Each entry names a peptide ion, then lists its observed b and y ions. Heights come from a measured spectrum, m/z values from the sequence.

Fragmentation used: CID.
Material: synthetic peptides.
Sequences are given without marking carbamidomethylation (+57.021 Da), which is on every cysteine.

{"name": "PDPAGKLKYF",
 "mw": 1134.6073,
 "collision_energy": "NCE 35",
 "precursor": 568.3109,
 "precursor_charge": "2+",
 "data": [[166.086, 1.00, "y1"], [213.087, 10.00, "b2"], [329.150, 7.00, "y2"], [381.177, 2.00, "b4"], [404.240, 2.00, "b8++"], [438.198, 2.00, "b5"], [457.245, 2.00, "y3"], [462.271, 100.00, "y8++"], [485.771, 27.00, "b9++"], [519.785, 7.00, "y9++"], [679.377, 3.00, "b7"], [698.424, 2.00, "y5"], [755.445, 6.00, "y6"], [807.472, 7.00, "b8"], [826.482, 3.00, "y7"], [923.535, 35.01, "y8"], [970.536, 6.00, "b9"], [1038.562, 1.00, "y9"]]}

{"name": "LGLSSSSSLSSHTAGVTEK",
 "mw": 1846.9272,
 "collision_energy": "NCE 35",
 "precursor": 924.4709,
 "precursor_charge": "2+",
 "data": [[371.229, 5.88, "b4"], [377.203, 20.59, "y3"], [458.261, 8.83, "b5"], [476.271, 5.88, "y4"], [533.293, 29.42, "y5"], [565.296, 5.88, "y11++"], [604.330, 38.23, "y6"], [608.812, 5.88, "y12++"], [622.810, 2.94, "b13++"], [632.325, 5.88, "b7"], [652.328, 11.77, "y13++"], [658.328, 8.83, "b14++"], [686.839, 23.54, "b15++"], [695.844, 5.88, "y14++"], [705.378, 35.30, "y7"], [719.357, 11.77, "b8"], [736.373, 11.77, "b16++"], [739.360, 29.42, "y15++"], [782.876, 14.71, "y16++"], [786.897, 5.88, "b17++"], [832.441, 14.71, "b9"], [839.418, 47.07, "y17++"], [842.437, 52.93, "y8"], [851.418, 26.46, "b18++"], [867.929, 35.30, "y18++"], [1006.505, 2.94, "b11"], [1016.501, 100.00, "y10"], [1129.585, 32.35, "y11"], [1143.564, 20.59, "b12"], [1216.617, 47.07, "y12"], [1244.612, 26.46, "b13"], [1303.649, 38.23, "y13"], [1315.649, 26.46, "b14"], [1372.670, 14.71, "b15"], [1390.681, 35.30, "y14"], [1471.739, 58.84, "b16"], [1477.713, 14.71, "y15"], [1564.745, 11.77, "y16"], [1572.786, 8.83, "b17"], [1701.829, 11.77, "b18"]]}

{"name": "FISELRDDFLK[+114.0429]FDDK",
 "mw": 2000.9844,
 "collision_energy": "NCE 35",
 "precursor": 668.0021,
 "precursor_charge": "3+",
 "data": [[261.160, 10.00, "b2"], [262.140, 7.00, "y2"], [262.621, 2.00, "y4++"], [377.167, 1.00, "y3"], [383.690, 1.00, "y5++"], [440.232, 3.00, "y6++"], [488.740, 3.00, "b8++"], [513.766, 4.00, "y7++"], [524.235, 10.00, "y4"], [562.275, 2.00, "b9++"], [571.280, 4.00, "y8++"], [590.318, 2.00, "b5"], [618.817, 4.00, "b10++"], [628.793, 2.00, "y9++"], [706.844, 3.00, "y10++"], [739.886, 6.00, "b11++"], [746.420, 2.00, "b6"], [763.386, 11.00, "y11++"], [766.373, 10.00, "y5"], [813.420, 6.00, "b12++"], [827.907, 8.00, "y12++"], [861.446, 5.00, "b7"], [871.423, 100.00, "y13++"], [879.457, 6.00, "y6"], [927.965, 5.00, "y14++"], [928.447, 6.00, "b14++"], [976.473, 3.00, "b8"], [1026.526, 2.00, "y7"], [1123.542, 3.00, "b9"], [1236.626, 3.00, "b10"]]}

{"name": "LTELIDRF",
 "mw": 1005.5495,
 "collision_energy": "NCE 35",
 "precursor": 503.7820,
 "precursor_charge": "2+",
 "data": [[166.086, 33.01, "y1"], [215.139, 40.99, "b2"], [275.653, 3.00, "y4++"], [322.187, 15.00, "y2"], [344.182, 23.00, "b3"], [396.716, 10.00, "y6++"], [421.243, 47.00, "b7++"], [437.214, 79.98, "y3"], [447.240, 9.00, "y7++"], [457.266, 49.00, "b4"], [550.298, 83.98, "y4"], [570.350, 25.00, "b5"], [663.382, 45.00, "y5"], [685.377, 4.00, "b6"], [792.425, 100.00, "y6"], [841.478, 58.01, "b7"], [893.473, 12.00, "y7"]]}

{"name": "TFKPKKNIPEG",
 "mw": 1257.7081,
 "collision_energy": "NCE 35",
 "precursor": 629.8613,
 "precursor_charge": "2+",
 "data": [[205.082, 2.00, "y2"], [249.123, 7.00, "b2"], [302.135, 66.02, "y3"], [377.218, 2.00, "b3"], [415.219, 4.00, "y4"], [441.756, 2.00, "y8++"], [474.271, 2.00, "b4"], [479.298, 8.00, "b8++"], [505.803, 50.98, "y9++"], [527.824, 35.01, "b9++"], [529.262, 8.00, "y5"], [579.338, 3.00, "y10++"], [592.345, 50.98, "b10++"], [602.366, 3.00, "b5"], [657.357, 7.00, "y6"], [730.461, 5.00, "b6"], [785.452, 6.00, "y7"], [882.504, 100.00, "y8"], [957.588, 79.00, "b8"], [1010.599, 2.00, "y9"]]}

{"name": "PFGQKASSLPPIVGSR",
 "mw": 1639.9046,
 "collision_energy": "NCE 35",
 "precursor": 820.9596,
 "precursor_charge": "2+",
 "data": [[245.128, 1.00, "b2"], [302.150, 2.00, "b3"], [319.172, 6.00, "y3"], [402.206, 2.00, "b8++"], [418.241, 5.00, "y4"], [430.208, 12.00, "b4"], [531.325, 1.00, "y5"], [542.311, 2.00, "y11++"], [558.303, 15.00, "b5"], [606.359, 2.00, "y12++"], [612.343, 7.00, "b12++"], [628.378, 5.00, "y6"], [629.341, 13.00, "b6"], [661.877, 4.00, "b13++"], [670.388, 2.00, "y13++"], [690.388, 3.00, "b14++"], [698.899, 9.00, "y14++"], [716.373, 8.00, "b7"], [725.430, 100.00, "y7"], [772.433, 7.00, "y15++"], [803.405, 28.00, "b8"], [838.515, 13.00, "y8"], [916.489, 58.98, "b9"], [925.547, 16.00, "y9"], [1012.579, 37.99, "y10"], [1013.541, 26.00, "b10"], [1083.616, 41.99, "y11"], [1211.711, 9.00, "y12"], [1223.678, 3.00, "b12"], [1322.747, 5.00, "b13"], [1396.791, 1.00, "y14"], [1466.800, 1.00, "b15"]]}

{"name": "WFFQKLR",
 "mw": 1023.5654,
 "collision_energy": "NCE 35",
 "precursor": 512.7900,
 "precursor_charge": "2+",
 "data": [[175.119, 7.00, "y1"], [288.203, 10.00, "y2"], [334.155, 20.00, "b2"], [346.216, 12.00, "y5++"], [416.298, 14.00, "y3"], [419.750, 18.99, "y6++"], [425.734, 2.00, "b6++"], [481.223, 5.00, "b3"], [544.357, 18.01, "y4"], [609.282, 2.00, "b4"], [691.425, 100.00, "y5"], [737.377, 2.00, "b5"], [838.493, 12.00, "y6"], [850.461, 9.00, "b6"]]}

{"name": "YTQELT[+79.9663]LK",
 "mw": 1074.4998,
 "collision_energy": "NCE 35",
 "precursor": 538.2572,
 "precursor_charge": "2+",
 "data": [[260.197, 24.00, "y2"], [265.118, 77.98, "b2"], [277.651, 2.00, "y4++"], [342.172, 4.00, "y5++"], [393.177, 10.00, "b3"], [406.202, 58.01, "y6++"], [441.211, 100.00, "y3"], [456.726, 81.98, "y7++"], [522.219, 40.99, "b4"], [554.295, 38.99, "y4"], [635.304, 48.00, "b5"], [683.338, 52.98, "y5"], [811.396, 64.01, "y6"], [816.318, 6.00, "b6"], [912.444, 33.01, "y7"], [929.402, 36.01, "b7"]]}

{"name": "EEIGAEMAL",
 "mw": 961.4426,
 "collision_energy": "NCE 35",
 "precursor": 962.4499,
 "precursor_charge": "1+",
 "data": [[463.222, 3.00, "y4"], [500.235, 5.00, "b5"], [534.259, 2.00, "y5"], [591.281, 4.00, "y6"], [629.278, 17.00, "b6"], [704.365, 16.00, "y7"], [760.318, 37.99, "b7"], [831.355, 100.00, "b8"]]}

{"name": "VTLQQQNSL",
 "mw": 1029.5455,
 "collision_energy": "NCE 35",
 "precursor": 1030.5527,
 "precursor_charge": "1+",
 "data": [[442.266, 13.00, "b4"], [461.235, 7.00, "y4"], [570.325, 39.99, "b5"], [589.294, 40.99, "y5"], [698.383, 52.00, "b6"], [717.353, 29.00, "y6"], [812.426, 87.99, "b7"], [830.437, 54.00, "y7"], [899.458, 100.00, "b8"], [931.484, 5.00, "y8"]]}